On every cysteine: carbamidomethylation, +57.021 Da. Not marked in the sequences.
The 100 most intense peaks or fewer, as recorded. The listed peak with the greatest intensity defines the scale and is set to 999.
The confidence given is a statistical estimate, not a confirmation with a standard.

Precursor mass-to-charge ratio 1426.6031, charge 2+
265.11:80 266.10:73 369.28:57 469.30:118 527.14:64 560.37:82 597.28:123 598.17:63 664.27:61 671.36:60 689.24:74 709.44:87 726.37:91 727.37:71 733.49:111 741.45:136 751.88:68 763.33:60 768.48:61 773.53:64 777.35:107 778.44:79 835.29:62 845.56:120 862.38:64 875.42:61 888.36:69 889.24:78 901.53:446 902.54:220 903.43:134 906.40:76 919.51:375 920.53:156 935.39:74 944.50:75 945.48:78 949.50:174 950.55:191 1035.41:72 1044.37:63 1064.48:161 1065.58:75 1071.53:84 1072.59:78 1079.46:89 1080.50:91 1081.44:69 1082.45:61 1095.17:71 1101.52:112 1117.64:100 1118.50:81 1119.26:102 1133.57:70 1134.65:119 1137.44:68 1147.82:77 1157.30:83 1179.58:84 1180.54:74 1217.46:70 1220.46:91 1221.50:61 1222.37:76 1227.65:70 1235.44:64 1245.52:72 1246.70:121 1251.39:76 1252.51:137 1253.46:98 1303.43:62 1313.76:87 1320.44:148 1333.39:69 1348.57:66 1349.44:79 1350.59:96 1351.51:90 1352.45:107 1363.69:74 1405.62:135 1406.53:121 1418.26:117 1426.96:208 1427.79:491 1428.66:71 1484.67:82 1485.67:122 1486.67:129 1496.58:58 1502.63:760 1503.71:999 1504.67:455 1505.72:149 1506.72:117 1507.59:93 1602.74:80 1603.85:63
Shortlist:
- GSSEQAESDNMDVPPEDDSK(+8.01)EGAGEQK(+8.01) [99%]
Monoisotopic mass: 2851.1909 Da; Precursor error: +0.3 ppm; Share of listed intensity explained: 26%; Species: Homo sapiens
Fragment matches: 469.30 y(4), 597.28 y(6) +GA, 726.37 y(7) +E, 862.38 y(8) +K(+8.01), 949.50 y(9) +S, 1064.48 y(10) +D, 1179.58 y(11) +D, 1405.62 y(13) +PE, 1502.63 y(14) +P, 751.88 y(14)^2, 1246.70 y(23)^2, 689.24 b(7), 1251.39 b(12), 1350.59 b(13) +V, 265.11 y(2)-H2O, 1484.67 y(14)-H2O, 1485.67 y(14)-NH3, 671.36 b(7)-H2O, 1333.39 b(13)-NH3, 598.17 y(6) 13C, 1065.58 y(10) 13C, 1180.54 y(11) 13C, 1351.51 b(13) 13C, 1406.53 y(13) 13C, 1486.67 y(14)-NH3 13C

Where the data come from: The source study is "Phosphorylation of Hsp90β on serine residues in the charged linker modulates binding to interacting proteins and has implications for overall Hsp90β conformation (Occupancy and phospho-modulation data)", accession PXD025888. Species: Homo sapiens. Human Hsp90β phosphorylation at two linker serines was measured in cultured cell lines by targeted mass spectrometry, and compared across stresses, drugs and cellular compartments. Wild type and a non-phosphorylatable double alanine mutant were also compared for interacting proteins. The instrument used was Orbitrap Fusion. Fragment m/z values are accurate only to about 0.5.